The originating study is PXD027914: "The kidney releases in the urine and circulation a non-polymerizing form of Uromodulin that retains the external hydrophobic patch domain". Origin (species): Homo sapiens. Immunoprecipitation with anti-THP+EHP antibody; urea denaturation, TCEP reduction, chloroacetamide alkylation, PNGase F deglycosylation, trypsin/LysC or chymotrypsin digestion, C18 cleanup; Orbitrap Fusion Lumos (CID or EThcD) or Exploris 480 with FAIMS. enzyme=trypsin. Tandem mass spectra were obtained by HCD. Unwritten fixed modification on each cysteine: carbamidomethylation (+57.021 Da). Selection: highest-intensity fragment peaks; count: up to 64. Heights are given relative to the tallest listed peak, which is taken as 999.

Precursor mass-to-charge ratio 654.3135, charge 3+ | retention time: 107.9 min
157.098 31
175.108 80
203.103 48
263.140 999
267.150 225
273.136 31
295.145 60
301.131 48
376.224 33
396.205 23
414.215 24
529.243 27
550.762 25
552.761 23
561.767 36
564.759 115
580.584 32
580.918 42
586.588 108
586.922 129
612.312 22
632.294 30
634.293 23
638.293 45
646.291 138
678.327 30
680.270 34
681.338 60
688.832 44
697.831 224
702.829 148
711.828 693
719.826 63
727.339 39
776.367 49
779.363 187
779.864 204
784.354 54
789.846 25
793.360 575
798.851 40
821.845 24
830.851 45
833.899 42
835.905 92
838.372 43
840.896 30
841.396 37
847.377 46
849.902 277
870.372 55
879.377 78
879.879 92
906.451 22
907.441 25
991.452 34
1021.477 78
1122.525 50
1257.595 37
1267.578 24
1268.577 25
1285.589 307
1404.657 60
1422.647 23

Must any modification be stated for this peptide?
No modifications to list.

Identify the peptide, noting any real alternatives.
FFTREPQDTYHYLPF (99%)

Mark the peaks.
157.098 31 ?
175.108 80 ?
203.103 48 ?
263.140 999 y2
267.150 225 a2
273.136 31 int YH-CO
295.145 60 b2
301.131 48 int YH
376.224 33 y3
396.205 23 ?
414.215 24 int HYL
529.243 27 ?
550.762 25 ?
552.761 23 b9-H2O++
561.767 36 b9++
564.759 115 ?
580.584 32 ?
580.918 42 ?
586.588 108 ?
586.922 129 ?
612.312 22 ?
632.294 30 y10-NH3++
634.293 23 b10-H2O++
638.293 45 ?
646.291 138 ?
678.327 30 ?
680.270 34 ?
681.338 60 b5
688.832 44 ?
697.831 224 ?
702.829 148 b11-H2O++
711.828 693 b11++
719.826 63 ?
727.339 39 ?
776.367 49 ?
779.363 187 ?
779.864 204 ?
784.354 54 b12-H2O++
789.846 25 ?
793.360 575 b12++
798.851 40 ?
821.845 24 ?
830.851 45 ?
833.899 42 y13++
835.905 92 ?
838.372 43 ?
840.896 30 b13-H2O++
841.396 37 b13-NH3++
847.377 46 ?
849.902 277 b13++
870.372 55 ?
879.377 78 ?
879.879 92 ?
906.451 22 b7
907.441 25 y14++
991.452 34 ?
1021.477 78 b8
1122.525 50 b9
1257.595 37 a10
1267.578 24 b10-H2O
1268.577 25 b10-H2O isotope
1285.589 307 b10
1404.657 60 ?
1422.647 23 b11